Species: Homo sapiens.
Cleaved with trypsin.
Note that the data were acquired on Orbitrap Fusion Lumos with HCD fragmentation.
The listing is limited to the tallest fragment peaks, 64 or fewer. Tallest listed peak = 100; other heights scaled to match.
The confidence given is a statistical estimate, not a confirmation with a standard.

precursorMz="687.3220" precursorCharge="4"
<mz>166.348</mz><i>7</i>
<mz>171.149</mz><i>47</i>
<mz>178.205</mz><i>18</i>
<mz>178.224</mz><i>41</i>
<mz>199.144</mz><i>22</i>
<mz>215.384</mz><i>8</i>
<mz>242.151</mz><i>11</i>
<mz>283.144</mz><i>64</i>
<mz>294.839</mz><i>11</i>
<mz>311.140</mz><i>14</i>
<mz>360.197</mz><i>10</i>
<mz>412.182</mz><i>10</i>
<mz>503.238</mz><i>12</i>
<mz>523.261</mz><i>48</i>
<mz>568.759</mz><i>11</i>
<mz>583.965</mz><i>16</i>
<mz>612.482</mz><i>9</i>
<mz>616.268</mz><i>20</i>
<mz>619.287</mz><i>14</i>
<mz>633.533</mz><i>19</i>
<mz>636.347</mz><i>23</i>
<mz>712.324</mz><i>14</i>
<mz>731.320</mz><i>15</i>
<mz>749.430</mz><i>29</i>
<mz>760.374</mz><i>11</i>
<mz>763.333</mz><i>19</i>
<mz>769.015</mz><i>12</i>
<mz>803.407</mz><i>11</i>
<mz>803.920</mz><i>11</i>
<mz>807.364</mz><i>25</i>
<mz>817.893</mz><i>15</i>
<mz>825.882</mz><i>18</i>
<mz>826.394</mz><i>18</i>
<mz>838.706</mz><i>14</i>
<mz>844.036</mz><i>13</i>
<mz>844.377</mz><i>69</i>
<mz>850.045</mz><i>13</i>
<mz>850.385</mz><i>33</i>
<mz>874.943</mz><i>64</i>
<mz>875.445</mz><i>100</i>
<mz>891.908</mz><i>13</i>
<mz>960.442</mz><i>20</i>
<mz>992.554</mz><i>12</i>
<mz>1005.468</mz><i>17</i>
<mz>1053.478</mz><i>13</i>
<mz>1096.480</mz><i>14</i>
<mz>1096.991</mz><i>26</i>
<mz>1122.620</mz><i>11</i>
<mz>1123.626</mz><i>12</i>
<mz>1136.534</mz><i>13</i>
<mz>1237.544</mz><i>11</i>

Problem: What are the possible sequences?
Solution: VVQDLSGEHMGAVWTMK[GG]FSHC[Carbamidomethyl]GR, high

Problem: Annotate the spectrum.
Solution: 616.268 (y5) | 763.333 (y6) | 1005.468 (y7) | 503.238 (y7 2+) | 568.759 (y8 2+) | 1237.544 (y9) | 619.287 (y9 2+) | 712.324 (y10 2+) | 825.882 (y13 2+) | 1096.480 (y18 2+) | 731.320 (y18 3+) | 769.015 (y19 3+) | 807.364 (y20 3+) | 850.045 (y21 3+) | 199.144 (b2) | 171.149 (a2) | 850.385 (y21 3+ 13C) | 1096.991 (y18 2+ 13C)